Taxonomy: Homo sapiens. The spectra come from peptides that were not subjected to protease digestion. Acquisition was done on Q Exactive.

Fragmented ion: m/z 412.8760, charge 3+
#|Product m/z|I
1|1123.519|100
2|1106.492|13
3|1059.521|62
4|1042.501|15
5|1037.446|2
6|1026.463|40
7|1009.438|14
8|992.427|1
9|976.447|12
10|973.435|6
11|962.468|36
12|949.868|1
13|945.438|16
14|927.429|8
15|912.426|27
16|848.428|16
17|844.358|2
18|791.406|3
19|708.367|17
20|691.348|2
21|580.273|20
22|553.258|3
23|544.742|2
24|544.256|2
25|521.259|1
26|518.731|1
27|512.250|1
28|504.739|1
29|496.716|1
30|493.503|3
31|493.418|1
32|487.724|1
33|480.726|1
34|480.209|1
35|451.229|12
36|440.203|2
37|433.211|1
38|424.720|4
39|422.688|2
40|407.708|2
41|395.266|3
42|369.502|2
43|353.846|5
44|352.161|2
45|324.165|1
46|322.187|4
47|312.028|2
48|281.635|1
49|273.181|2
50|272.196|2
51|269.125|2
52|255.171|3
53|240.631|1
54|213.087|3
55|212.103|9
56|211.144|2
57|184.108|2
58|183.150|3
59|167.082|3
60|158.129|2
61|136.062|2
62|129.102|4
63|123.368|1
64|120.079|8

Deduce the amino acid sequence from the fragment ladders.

The precursor ion at m/z 412.8760 carries charge 3+, so its neutral mass is 1235.606 Da.

The y ions, taken from the C-terminus, build up from water plus a proton (19.018):
y2 322.187: +303.169 = perhaps F + R (order unknown)
y3 451.229: +129.042 = E
y4 580.273: +129.044 = E
y5 708.367: +128.094 = K
y7 912.426: +204.059 = perhaps C + T, or G + M(+15.99) (order unknown)
y8 1026.463: +114.037 = N
y9 1123.519: +97.056 = P
Interval from the last y ion to the full peptide (MH+): 113.09 = L/I

That gives LPN[204.059 Da]KEE[303.169 Da]; these steps do not settle the rest. Each L may be isoleucine.

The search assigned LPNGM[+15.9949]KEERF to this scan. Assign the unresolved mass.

GM[+15.9949] accounts for the 204.059 gap (calc. 204.057).
RF accounts for the 303.169 gap (calc. 303.170).
Whole peptide: calculated 1235.597 Da, measured 1235.606.

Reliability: 99%
Labelled peaks: y9 = 1123.519; y9-CH4SO = 1059.521; y8 = 1026.463; y8-CH4SO = 962.468; y7 = 912.426; y4 = 580.273; y5 = 708.367; y7-CH4SO = 848.428; y8-NH3 = 1009.438; y9-NH3 = 1106.492; y3 = 451.229; internal PN = 212.103; imm F = 120.079; y2 = 322.187; y9-H2O(2+) = 553.258; a2 = 183.150; y6-CH4SO = 791.406; internal PNG = 269.125; b2 = 211.144; internal PN-CO = 184.108; internal PNGM[+15.9949]K = 544.256; y4-H2O(2+) = 281.635